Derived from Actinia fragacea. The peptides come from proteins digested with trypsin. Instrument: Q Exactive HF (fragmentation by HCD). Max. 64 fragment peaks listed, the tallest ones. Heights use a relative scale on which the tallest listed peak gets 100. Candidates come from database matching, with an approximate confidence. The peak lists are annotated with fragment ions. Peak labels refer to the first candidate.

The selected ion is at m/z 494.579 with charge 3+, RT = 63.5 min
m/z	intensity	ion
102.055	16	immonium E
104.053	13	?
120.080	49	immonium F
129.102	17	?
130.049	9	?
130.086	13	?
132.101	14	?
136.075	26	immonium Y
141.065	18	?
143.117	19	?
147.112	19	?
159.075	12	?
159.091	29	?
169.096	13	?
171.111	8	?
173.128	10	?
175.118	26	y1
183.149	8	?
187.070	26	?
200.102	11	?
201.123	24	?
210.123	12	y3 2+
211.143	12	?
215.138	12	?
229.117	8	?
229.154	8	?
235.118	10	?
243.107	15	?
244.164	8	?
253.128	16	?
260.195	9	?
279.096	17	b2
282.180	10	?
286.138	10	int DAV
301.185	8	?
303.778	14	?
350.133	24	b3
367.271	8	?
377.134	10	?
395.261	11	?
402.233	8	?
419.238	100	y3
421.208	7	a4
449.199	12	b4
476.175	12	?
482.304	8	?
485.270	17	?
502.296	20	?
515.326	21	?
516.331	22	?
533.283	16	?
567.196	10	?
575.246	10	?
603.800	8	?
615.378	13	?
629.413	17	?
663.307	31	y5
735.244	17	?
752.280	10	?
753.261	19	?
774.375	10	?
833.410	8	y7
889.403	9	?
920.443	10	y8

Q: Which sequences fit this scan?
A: YDAVISGIEDPFR
Confidence: high, 99%
Runners-up: none in contention

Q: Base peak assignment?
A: m/z 419.238 is labelled y3, which refers to the last 3 residues (PFR), charge 1+.

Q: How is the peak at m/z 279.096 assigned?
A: m/z 279.096 is labelled b2, which refers to the first 2 residues (YD), charge 1+.

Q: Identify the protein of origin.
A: Cytochrome c oxidase subunit 5B, mitochondrial-like (LOC116293576, A0A6P8HW62, Actinia tenebrosa), residues 59 to 71.